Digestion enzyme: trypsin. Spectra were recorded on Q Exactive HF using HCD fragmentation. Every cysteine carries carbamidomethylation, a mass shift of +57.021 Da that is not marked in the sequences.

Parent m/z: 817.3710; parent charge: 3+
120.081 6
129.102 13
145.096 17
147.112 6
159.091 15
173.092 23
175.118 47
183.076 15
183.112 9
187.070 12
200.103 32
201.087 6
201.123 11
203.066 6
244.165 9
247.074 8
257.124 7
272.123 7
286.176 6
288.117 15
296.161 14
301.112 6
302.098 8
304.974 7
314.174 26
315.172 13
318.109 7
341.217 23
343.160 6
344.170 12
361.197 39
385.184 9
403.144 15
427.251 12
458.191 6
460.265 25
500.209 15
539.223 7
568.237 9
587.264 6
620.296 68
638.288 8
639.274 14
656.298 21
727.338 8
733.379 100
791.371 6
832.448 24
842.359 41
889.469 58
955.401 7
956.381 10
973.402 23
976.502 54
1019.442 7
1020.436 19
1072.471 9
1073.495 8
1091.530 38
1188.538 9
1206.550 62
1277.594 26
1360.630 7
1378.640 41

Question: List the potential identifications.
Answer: AQGQDGVADMVTADDSGVLCVWR - high

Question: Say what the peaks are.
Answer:
  175.118 y1
  361.197 y2
  460.265 y3
  620.296 y4
  733.379 y5
  832.448 y6
  889.469 y7
  976.502 y8
  1091.530 y9
  1206.550 y10
  1277.594 y11
  1378.640 y12
  200.103 b2
  257.124 b3
  385.184 b4
  500.209 b5
  656.298 b7
  727.338 b8
  842.359 b9
  973.402 b10
  1072.471 b11
  344.170 y2-NH3
  1188.538 y10-H2O
  1360.630 y12-H2O
  183.076 b2-NH3
  539.223 b6-H2O
  638.288 b7-H2O
  639.274 b7-NH3
  956.381 b10-NH3
  145.096 internal TA-CO
  173.092 internal TA
  183.112 internal VT-H2O
  187.070 internal AD
  201.123 internal VT
  203.066 internal DS
  247.074 internal DM
  272.123 internal DGV
  288.117 internal TAD
  301.112 internal GQD
  302.098 internal ADD
  318.109 internal ADM
  343.160 internal DGVA
  403.144 internal TADD
  159.091 Imm-W

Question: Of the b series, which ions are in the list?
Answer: b2, b3, b4, b5, b7, b8, b9, b10 and b11.

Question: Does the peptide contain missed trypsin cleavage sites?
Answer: None were missed.